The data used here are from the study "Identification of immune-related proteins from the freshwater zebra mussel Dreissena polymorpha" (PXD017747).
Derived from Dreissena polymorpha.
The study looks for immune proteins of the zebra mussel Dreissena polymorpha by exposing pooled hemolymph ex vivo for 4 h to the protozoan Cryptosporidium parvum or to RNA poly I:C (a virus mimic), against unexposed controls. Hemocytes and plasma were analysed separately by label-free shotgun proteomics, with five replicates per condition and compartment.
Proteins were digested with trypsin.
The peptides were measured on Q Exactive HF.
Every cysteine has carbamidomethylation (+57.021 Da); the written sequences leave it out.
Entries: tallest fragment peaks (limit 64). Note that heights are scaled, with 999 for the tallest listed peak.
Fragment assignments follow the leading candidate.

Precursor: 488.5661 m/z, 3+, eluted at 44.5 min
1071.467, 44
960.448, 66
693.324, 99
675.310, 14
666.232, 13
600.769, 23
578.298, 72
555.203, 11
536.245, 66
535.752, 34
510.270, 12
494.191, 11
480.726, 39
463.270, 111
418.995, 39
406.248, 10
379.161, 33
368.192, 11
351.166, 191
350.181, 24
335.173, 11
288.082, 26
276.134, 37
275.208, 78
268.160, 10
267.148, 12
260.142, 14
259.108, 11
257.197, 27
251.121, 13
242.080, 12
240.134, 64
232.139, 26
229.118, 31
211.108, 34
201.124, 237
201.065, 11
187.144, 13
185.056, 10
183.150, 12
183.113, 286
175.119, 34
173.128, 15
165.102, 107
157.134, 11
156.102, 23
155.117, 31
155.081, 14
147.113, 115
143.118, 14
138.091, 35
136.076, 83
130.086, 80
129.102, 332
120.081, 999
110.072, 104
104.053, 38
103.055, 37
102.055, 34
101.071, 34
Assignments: 147.11 y1 | 275.21 y2 | 406.25 y3 | 463.27 y4 | 232.14 y4^2 | 578.30 y5 | 693.32 y6 | 960.45 y9 | 480.73 y9^2 | 229.12 b2 | 129.10 y1-H2O | 130.09 y1-NH3 | 257.20 y2-H2O | 675.31 y6-H2O | 535.75 y10-H2O^2 | 536.25 y10-NH3^2 | 211.11 b2-H2O | 102.06 a1 | 201.12 a2 | 260.14 internal MK | 276.13 internal FQ | 288.08 internal DDG | 101.07 imm Q | 104.05 imm M | 120.08 imm F
Suggested sequence: EVFQN(-17.03)GLDDGMKK
Probability correct: 0.70
Neutral mass: 1462.676 Da